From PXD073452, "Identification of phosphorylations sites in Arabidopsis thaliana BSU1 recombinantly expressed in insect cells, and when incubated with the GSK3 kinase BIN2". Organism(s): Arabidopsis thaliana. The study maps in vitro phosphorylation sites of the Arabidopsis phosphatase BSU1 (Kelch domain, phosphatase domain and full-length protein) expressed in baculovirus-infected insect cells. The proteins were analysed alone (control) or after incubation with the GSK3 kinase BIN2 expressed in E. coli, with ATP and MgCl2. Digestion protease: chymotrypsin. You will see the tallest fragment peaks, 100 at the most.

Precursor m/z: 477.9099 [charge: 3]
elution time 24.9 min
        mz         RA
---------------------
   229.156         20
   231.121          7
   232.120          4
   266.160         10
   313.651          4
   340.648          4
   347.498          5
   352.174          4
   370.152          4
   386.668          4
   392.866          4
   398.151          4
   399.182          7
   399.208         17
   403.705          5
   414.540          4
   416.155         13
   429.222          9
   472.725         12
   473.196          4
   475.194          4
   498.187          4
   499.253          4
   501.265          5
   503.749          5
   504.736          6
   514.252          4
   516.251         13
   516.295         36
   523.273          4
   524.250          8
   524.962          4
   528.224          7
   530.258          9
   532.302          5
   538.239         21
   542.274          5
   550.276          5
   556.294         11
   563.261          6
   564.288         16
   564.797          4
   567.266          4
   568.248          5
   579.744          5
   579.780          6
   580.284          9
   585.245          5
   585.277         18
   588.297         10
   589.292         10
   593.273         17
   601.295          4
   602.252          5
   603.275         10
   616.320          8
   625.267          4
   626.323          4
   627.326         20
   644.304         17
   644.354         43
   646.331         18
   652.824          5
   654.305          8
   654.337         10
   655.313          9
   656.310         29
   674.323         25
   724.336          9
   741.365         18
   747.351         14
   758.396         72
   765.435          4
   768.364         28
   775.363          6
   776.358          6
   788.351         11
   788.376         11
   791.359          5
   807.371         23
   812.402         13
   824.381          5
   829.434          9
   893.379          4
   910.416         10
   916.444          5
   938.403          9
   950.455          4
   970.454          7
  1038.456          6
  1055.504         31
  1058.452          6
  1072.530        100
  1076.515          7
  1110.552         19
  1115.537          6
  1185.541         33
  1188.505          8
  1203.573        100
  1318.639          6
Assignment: KHYSSANQRMPL
Reliability: secure, 99%
Modified residues: none
Molecular formula: C61H98N20O18S
Monoisotopic mass: 1430.7089 Da
Precursor error: -0.7 ppm
Bond coverage: 9 of 11
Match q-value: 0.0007
Measured neutral mass: 1430.708 Da
Order taken from the database: K1-H2, P11-L12
Peak labels: 229.156 = y2; 516.295 = y4; 644.354 = y5; 758.396 = y6; 829.434 = y7; 266.160 = b2; 429.222 = b3; 516.251 = b4; 674.323 = b6; 788.376 = b7; 916.444 = b8; 1072.530 = b9; 1203.573 = b10; 627.326 = y5-NH3; 741.365 = y6-NH3; 812.402 = y7-NH3; 585.277 = b5-H2O; 656.310 = b6-H2O; 1055.504 = b9-NH3; 1185.541 = b10-H2O; 593.273 = b10-H2O++; 646.331 = a6; 399.208 = internal-NQR; 475.194 = internal-HYSS